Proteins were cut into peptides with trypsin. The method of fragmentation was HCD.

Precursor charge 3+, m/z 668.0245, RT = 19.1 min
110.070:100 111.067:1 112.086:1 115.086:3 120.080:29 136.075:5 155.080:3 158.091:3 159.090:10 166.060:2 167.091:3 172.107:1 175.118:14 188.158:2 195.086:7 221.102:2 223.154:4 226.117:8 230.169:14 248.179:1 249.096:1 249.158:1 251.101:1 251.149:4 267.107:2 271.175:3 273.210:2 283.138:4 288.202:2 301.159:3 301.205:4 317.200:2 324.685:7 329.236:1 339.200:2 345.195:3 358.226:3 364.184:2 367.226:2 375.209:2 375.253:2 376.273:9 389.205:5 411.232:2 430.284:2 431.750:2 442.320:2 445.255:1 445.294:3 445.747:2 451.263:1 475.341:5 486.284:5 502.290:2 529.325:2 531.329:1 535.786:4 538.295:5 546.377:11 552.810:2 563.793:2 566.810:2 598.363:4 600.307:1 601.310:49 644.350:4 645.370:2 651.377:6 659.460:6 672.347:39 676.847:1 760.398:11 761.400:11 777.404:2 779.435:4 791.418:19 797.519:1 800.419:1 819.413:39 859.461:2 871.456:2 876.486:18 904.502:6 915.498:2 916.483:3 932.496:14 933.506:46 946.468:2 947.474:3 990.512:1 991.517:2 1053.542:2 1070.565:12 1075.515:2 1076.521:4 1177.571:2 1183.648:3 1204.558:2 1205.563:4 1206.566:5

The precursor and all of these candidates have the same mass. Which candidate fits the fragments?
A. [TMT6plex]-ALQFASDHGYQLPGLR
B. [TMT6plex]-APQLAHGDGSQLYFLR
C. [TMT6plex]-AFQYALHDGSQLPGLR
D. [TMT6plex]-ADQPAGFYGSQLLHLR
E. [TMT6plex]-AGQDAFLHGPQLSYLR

E = [TMT6plex]-AGQDAFLHGPQLSYLR.

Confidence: 99%
Peak annotations:
ion	m/z
immonium H	110.070
immonium R-NH3	112.086
immonium F	120.080
immonium Y	136.075
internal-GP	155.080
y1-NH3	158.091
internal-HG-CO	167.091
y1	175.118
internal-HG	195.086
internal-LH-CO	223.154
internal-PQ	226.117
whole tag	230.169
internal-SY	251.101
internal-LH	251.149
y2-NH3	271.175
a1	273.210
internal-GPQ	283.138
y2	288.202
b1	301.205
internal-PQL	339.200
b2	358.226
internal-LSY	364.184
y3	451.263
b3	486.284
y9(2+)	535.786
y4	538.295
b9(2+)	563.793
b4	601.310
a5	644.350
y5	651.377
b5	672.347
y6	779.435
a6	791.418
b6	819.413
y7-NH3	859.461
y7	876.486
a7	904.502
y8-H2O	915.498
y8-NH3	916.483
b7	932.496
y8	933.506
y9-NH3	1053.542
y9	1070.565
y10	1183.648